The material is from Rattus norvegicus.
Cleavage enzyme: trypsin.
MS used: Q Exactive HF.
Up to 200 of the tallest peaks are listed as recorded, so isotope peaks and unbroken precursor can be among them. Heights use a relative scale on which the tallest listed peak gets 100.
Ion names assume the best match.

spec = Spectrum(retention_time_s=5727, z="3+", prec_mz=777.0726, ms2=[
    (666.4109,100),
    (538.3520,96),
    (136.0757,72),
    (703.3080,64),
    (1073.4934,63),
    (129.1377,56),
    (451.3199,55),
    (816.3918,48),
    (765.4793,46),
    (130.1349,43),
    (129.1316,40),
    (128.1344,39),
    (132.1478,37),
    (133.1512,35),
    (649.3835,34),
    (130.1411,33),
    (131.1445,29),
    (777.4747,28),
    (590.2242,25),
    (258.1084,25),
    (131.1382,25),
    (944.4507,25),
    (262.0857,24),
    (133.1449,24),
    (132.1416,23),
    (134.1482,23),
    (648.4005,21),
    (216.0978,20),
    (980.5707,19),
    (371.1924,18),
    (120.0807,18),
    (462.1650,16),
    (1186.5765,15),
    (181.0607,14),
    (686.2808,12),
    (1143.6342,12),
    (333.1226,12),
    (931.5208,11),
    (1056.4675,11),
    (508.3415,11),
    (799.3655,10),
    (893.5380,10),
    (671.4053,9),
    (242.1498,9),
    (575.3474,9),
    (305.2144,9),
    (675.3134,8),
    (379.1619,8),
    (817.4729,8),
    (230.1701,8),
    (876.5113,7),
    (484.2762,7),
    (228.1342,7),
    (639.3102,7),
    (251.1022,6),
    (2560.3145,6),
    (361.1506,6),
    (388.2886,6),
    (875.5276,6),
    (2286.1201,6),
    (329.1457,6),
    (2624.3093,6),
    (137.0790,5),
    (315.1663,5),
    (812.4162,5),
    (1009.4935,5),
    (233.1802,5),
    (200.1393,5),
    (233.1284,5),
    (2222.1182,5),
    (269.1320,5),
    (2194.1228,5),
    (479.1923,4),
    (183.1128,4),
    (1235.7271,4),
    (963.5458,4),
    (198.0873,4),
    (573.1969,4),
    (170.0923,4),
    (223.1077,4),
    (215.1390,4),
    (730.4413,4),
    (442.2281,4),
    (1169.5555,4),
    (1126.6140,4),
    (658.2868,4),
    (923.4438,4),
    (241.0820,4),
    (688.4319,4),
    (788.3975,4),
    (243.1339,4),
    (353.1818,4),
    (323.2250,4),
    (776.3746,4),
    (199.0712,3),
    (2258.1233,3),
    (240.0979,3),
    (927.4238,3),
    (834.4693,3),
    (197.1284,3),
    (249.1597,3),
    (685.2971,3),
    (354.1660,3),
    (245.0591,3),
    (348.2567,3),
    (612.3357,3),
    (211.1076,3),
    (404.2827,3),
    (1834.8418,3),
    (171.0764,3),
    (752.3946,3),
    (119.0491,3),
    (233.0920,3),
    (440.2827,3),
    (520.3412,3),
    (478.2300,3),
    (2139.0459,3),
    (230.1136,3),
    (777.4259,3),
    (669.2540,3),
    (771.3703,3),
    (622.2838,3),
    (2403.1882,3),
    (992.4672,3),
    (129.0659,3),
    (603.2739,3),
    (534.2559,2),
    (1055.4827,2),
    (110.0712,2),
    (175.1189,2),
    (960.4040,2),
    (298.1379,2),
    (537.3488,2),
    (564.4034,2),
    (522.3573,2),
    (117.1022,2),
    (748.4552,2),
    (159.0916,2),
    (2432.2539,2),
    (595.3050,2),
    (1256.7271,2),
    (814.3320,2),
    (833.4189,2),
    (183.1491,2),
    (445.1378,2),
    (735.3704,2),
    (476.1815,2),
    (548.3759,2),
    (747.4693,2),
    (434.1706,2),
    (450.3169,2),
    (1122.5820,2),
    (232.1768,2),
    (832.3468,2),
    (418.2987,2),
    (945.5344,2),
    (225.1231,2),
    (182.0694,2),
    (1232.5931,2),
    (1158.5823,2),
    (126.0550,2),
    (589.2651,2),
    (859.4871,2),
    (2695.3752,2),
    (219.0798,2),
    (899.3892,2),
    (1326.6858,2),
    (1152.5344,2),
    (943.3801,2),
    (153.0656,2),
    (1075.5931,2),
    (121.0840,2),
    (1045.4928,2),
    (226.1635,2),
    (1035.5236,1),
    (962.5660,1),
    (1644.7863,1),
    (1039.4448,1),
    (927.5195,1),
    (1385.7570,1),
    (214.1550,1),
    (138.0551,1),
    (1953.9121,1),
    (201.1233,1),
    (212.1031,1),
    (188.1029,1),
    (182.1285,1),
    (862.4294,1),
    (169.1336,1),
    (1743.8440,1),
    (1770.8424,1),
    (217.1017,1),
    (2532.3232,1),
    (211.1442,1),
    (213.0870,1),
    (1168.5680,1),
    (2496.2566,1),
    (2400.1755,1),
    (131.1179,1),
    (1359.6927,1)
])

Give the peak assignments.
451.3199 y1; 226.1635 y1 2+; 538.3520 y2; 666.4109 y3; 765.4793 y4; 893.5380 y5; 980.5707 y6; 1143.6342 y7; 1256.7271 y8; 1385.7570 y9; 262.0857 b2; 333.1226 b3; 462.1650 b4; 590.2242 b5; 703.3080 b6; 816.3918 b7; 944.4507 b8; 1073.4934 b9; 1186.5765 b10; 520.3412 y2-H2O; 648.4005 y3-H2O; 649.3835 y3-NH3; 747.4693 y4-H2O; 748.4552 y4-NH3; 875.5276 y5-H2O; 876.5113 y5-NH3; 962.5660 y6-H2O; 963.5458 y6-NH3; 1126.6140 y7-NH3; 198.0873 b2-CH4SO; 245.0591 b2-NH3; 445.1378 b4-NH3; 573.1969 b5-NH3; 639.3102 b6-CH4SO; 685.2971 b6-H2O; 686.2808 b6-NH3; 752.3946 b7-CH4SO; 799.3655 b7-NH3; 927.4238 b8-NH3; 1009.4935 b9-CH4SO; 1055.4827 b9-H2O; 1056.4675 b9-NH3; 1122.5820 b10-CH4SO; 1168.5680 b10-H2O; 1169.5555 b10-NH3; 434.1706 a4; 675.3134 a6; 788.3975 a7; 1045.4928 a9; 1158.5823 a10; 188.1029 int. SQ-CO; 200.1393 int. QV-CO; 214.1550 int. QI-CO; 215.1390 int. EI-CO; 216.0978 int. SQ; 219.0798 int. M[Oxidation]A; 223.1077 int. YS-CO; 225.1231 int. EI-H2O; 228.1342 int. QV; 230.1136 int. EQ-CO; 233.0920 int. YS-H2O; 240.0979 int. EQ-H2O; 242.1498 int. QI; 243.1339 int. EI; 251.1022 int. YS; 258.1084 int. EQ; 315.1663 int. SQV; 329.1457 int. AEQ; 353.1818 int. EQI-H2O; 361.1506 int. YSQ-H2O; 371.1924 int. EQI; 379.1619 int. YSQ; 442.2281 int. AEQI; 476.1815 int. M[Oxidation]AEQ; 478.2300 int. YSQV; 484.2762 int. EQII; 534.2559 int. QEIY; 136.0757 Y immonium; 305.2144 tag ion; 128.1344 reporter; 129.1316 reporter; 129.1377 reporter; 130.1349 reporter; 130.1411 reporter; 131.1382 reporter; 131.1445 reporter; 132.1416 reporter; 132.1478 reporter; 133.1449 reporter; 133.1512 reporter; 134.1482 reporter; 137.0790 Y immonium 13C; 217.1017 int. SQ 13C

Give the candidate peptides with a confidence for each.
- NM[Oxidation]AEQIIQEIYSQVQSK[TMTpro] (confident)

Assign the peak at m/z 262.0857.
The signal at m/z 262.0857 corresponds to b2, namely the first 2 residues (NM), charge 1+.

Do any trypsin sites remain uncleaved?
Zero missed sites.